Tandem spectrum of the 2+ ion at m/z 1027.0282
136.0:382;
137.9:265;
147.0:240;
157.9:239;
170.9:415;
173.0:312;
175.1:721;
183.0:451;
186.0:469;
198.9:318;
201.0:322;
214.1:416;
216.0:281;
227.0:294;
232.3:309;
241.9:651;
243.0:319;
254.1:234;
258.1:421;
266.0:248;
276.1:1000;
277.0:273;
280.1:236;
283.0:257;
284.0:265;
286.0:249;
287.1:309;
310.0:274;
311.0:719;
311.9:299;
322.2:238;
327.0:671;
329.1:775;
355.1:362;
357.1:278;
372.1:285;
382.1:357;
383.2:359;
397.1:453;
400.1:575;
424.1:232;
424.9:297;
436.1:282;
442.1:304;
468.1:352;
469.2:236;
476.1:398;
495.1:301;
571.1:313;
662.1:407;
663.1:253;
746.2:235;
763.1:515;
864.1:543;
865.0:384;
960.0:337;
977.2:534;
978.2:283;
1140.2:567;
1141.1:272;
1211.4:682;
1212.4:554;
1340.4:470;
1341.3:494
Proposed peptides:
1) ASLGALSLEAYLTTGEAETR (confidence 99%)
Modifications: none
Formula: C88H145N23O33
Theoretical neutral mass: 2052.0375 Da
Intensity explained: 48%
Bonds covered: 12 of 19
Protein: Acetyl-CoA carboxylase 2 (ACACB, O00763)
Species: Homo sapiens
Observed mass: 2052.042 Da
Stretches of unproven order: A1-G4, L6-L8, G15-E16, A17-E18
Peak annotations:
136.0:382 <imm(Y)>;
137.9:265 <n/a>;
147.0:240 <n/a>;
157.9:239 <y1-NH3>;
170.9:415 <n/a>;
173.0:312 <n/a>;
175.1:721 <y1>;
183.0:451 <n/a>;
186.0:469 <n/a>;
198.9:318 <n/a>;
201.0:322 <n/a>;
214.1:416 <n/a>;
216.0:281 <n/a>;
227.0:294 <n/a>;
232.3:309 <n/a>;
241.9:651 <n/a>;
243.0:319 <n/a>;
254.1:234 <b3-H2O>;
258.1:421 <n/a>;
266.0:248 <n/a>;
276.1:1000 <y2>;
277.0:273 <n/a>;
280.1:236 <n/a>;
283.0:257 <n/a>;
284.0:265 <n/a>;
286.0:249 <n/a>;
287.1:309 <n/a>;
310.0:274 <n/a>;
311.0:719 <b4-H2O>;
311.9:299 <n/a>;
322.2:238 <n/a>;
327.0:671 <n/a>;
329.1:775 <b4>;
355.1:362 <n/a>;
357.1:278 <n/a>;
372.1:285 <a5>;
382.1:357 <b5-H2O>;
383.2:359 <n/a>;
397.1:453 <n/a>;
400.1:575 <b5>;
424.1:232 <n/a>;
424.9:297 <n/a>;
436.1:282 <n/a>;
442.1:304 <n/a>;
468.1:352 <n/a>;
469.2:236 <n/a>;
476.1:398 <y4>;
495.1:301 <b6-H2O>;
571.1:313 <n/a>;
662.1:407 <y6>;
663.1:253 <n/a>;
746.2:235 <y7-NH3>;
763.1:515 <y7>;
864.1:543 <y8>;
865.0:384 <y8 isotope>;
960.0:337 <n/a>;
977.2:534 <y9>;
978.2:283 <y9 isotope>;
1140.2:567 <y10>;
1141.1:272 <y10 isotope>;
1211.4:682 <y11>;
1212.4:554 <y11 isotope>;
1340.4:470 <y12>;
1341.3:494 <y12 isotope>

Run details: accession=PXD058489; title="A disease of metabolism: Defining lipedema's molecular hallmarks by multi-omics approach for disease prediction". Sampled organism(s): Homo sapiens. Sample details: run type: fraction series; material: subcutaneous adipose tissue; fraction: gel slice 1. The proteins were cleaved with trypsin. Acquired on Orbitrap Fusion Lumos. MS2 resolution: low (0.5 m/z tolerance).